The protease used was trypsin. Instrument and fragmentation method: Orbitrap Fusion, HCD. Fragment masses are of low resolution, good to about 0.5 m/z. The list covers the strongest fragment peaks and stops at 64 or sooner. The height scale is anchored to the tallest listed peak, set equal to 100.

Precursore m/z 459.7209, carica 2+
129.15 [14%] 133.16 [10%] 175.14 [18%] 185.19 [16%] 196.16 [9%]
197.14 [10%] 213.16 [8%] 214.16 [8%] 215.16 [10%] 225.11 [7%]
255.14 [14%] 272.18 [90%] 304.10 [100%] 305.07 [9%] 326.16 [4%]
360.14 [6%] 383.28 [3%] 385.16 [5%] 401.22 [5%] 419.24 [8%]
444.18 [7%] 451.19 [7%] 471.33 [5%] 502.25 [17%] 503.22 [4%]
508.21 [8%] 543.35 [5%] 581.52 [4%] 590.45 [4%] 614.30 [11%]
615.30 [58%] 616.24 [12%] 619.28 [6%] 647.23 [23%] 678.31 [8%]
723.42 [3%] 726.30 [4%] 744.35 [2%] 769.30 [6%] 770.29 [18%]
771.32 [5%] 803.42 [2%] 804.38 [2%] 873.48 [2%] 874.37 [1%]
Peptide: SSIPDM[Oxidation]PR 95%
Modifications: oxidation on M6
Molecular formula: C37H63N11O14S
Theoretical neutral mass: 917.4277 Da
Precursor mass error: -0.5 ppm
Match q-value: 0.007
Protein: Synaptotagmin-like protein 2 (Sytl2, Q99N50)
Position in protein: 204-211
Species: Mus musculus
Neutral mass: 917.427 Da
Assignments:
175.14  y1 or b2
255.14  y2-NH3
272.18  y2
385.16  b4
401.22  y3-H2O
419.24  y3
614.30  y5-NH3
619.28  a6
647.23  b6